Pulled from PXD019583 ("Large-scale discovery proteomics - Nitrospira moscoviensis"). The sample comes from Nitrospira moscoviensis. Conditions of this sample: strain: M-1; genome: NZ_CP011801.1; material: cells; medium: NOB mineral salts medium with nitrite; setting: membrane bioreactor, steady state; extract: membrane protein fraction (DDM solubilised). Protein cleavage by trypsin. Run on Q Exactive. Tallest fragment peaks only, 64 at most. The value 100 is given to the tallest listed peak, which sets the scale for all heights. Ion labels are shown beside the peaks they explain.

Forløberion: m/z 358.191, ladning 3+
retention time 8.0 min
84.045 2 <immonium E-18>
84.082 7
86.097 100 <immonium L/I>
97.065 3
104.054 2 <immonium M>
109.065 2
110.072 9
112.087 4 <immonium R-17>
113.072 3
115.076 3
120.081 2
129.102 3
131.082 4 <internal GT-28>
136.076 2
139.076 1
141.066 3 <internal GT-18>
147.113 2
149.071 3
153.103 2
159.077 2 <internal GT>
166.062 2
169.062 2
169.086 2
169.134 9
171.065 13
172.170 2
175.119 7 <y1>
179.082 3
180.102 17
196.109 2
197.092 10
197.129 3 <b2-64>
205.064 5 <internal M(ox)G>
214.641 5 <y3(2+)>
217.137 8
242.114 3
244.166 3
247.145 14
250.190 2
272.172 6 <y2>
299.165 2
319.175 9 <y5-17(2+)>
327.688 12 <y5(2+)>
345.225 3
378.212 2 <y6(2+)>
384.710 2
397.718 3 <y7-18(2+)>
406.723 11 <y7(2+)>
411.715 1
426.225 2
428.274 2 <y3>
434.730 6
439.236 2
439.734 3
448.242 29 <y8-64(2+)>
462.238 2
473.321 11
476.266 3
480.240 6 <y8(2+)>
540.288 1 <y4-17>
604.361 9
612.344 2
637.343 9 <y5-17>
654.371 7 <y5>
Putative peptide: IM(ox)GTPERPR (prob. 0.99)
Calculated monoisotopic mass: 1071.5495 Da | Bonds covered: 7 of 8 | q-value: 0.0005 | Precursor neutral mass: 1071.551 Da | Order taken from the database: P5-E6